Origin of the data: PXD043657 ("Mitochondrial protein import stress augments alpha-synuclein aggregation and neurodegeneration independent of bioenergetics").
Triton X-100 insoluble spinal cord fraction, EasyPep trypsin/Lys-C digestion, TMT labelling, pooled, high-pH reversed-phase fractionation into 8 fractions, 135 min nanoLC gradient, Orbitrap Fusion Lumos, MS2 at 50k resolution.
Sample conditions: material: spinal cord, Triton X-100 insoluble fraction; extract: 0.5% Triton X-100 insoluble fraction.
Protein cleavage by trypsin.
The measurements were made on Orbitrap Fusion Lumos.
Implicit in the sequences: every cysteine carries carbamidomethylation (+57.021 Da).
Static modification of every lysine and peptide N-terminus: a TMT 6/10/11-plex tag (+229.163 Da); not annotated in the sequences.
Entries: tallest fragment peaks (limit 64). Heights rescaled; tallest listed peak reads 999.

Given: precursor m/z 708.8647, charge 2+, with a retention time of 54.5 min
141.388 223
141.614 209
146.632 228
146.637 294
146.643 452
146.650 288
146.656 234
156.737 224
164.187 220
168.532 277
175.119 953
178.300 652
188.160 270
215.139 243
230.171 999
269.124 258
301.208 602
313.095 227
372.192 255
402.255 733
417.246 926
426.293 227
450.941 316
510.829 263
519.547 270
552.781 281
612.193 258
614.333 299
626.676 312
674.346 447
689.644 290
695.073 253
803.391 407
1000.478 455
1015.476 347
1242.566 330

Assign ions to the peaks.
175.119 -> y1, 417.246 -> y3, 674.346 -> y6, 803.391 -> y7, 1015.476 -> y9, 301.208 -> b1, 402.255 -> b2, 614.333 -> b4, 1000.478 -> b8, 230.171 -> tag ion

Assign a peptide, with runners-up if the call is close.
ATPDEAADLER
Confidence in the match: secure, 99%
Close rivals: none in contention

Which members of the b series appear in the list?
b1, b2, b4 and b8.